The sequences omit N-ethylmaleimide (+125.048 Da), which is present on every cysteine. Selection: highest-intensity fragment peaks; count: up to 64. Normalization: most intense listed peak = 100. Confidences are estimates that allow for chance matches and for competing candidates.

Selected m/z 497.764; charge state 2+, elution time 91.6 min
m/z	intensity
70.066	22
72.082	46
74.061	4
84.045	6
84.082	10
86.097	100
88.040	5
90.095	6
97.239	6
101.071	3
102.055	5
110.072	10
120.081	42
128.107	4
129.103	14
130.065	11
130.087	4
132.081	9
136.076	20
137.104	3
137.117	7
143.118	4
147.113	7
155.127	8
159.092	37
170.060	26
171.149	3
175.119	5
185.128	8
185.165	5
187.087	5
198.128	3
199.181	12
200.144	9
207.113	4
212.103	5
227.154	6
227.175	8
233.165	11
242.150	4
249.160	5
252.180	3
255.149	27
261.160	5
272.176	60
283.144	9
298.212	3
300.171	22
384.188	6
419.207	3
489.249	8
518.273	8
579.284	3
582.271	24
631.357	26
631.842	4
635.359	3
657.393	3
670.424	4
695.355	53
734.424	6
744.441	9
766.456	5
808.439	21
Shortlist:
- WLIYM(ox)PR, 99%
Monoisotopic mass: 993.5106 Da; Share of listed intensity explained: 46%; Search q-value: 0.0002; Measured neutral mass: 993.513 Da
Labelled peaks:
175.12,y1+
419.21,y3+
582.27,y4+
695.36,y5+
808.44,y6+
300.17,b2+
518.27,y4-CH4SO+
631.36,y5-CH4SO+
744.44,y6-CH4SO+
489.25,parent-NH3++
199.18,int LI-CO
227.18,int LI
70.07,P immonium
86.10,L/I immonium
136.08,Y immonium
159.09,W immonium

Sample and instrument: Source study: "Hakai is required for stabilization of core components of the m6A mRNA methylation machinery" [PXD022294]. Species: Drosophila melanogaster. The sample: strain: S2R+; material: cells; silac mix: Hakai knockdown (heavy) vs lacZ control knockdown (light), forward. Protease for the digest: trypsin. Fragmentation by HCD; spectra measured on Q Exactive Plus.